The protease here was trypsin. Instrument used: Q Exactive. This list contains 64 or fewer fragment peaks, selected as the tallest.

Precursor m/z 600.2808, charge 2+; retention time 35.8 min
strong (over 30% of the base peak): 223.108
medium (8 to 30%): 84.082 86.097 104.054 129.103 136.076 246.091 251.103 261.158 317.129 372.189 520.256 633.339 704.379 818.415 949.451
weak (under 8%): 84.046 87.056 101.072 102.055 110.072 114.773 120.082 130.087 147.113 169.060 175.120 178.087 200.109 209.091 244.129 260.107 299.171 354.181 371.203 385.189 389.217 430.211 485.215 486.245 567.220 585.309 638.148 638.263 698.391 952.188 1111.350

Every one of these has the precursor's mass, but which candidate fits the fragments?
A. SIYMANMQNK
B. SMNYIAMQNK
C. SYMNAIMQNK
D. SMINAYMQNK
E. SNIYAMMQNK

SYMNAIMQNK (C).

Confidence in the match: 99%
Labelled peaks: immonium Q-NH3 (84.046), immonium K-NH3 (84.082), immonium L/I (86.097), immonium N (87.056), immonium Q (101.072), immonium M (104.054), y1-H2O (129.103), y1-NH3 (130.087), immonium Y (136.076), y1 (147.113), a2 (223.108), y2-NH3 (244.129), internal MN (246.091), b2 (251.103), internal MQ (260.107), y2 (261.158), internal NAI (299.171), internal MNA (317.129), y3-H2O (371.203), y3-NH3 (372.189), y3 (389.217), internal MNAI (430.211), y4 (520.256), b5 (567.220), y5 (633.339), y6 (704.379), y7 (818.415), y8 (949.451)